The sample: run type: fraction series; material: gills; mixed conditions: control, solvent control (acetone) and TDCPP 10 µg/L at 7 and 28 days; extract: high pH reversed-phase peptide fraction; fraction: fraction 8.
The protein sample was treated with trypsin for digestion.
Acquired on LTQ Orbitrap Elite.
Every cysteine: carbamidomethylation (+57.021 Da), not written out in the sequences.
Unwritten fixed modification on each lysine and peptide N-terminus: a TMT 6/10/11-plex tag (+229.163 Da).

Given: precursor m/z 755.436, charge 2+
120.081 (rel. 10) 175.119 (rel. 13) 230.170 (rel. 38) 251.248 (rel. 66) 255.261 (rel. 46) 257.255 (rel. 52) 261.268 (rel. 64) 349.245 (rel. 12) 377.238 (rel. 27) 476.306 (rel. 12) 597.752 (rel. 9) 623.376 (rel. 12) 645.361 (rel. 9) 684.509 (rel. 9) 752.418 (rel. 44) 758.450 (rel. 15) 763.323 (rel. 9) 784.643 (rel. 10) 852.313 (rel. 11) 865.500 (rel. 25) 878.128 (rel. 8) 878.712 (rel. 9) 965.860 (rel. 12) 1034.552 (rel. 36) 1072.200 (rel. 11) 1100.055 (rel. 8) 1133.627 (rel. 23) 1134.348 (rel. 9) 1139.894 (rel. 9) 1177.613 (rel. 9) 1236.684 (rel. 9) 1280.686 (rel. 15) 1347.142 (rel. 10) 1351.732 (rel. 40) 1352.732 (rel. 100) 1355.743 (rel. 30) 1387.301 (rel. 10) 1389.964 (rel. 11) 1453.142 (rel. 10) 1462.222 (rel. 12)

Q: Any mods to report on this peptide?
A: No, none.

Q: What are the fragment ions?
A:
mz,ion
752.418,b(4)
230.170,intact tag
1034.552,y(9)
377.238,b(1)
865.500,b(5)
1133.627,y(10)
758.450,y(7)
175.119,y(1)
476.306,b(2)
623.376,b(3)
349.245,a(1)
120.081,imm F
1236.684,b(9)
645.361,y(6)

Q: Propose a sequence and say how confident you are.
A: FVFEILSGNVR [very high]

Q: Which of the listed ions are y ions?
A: y1, y6, y7, y9 and y10.

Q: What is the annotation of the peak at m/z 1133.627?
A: Assignment for m/z 1133.627: y(10), i.e. the last 10 residues (VFEILSGNVR), charge 1+.

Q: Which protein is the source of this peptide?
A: Novel STAND NTPase 3 domain-containing protein (MGAL_10B011578, A0A8B6DXU5), residues 526 to 536.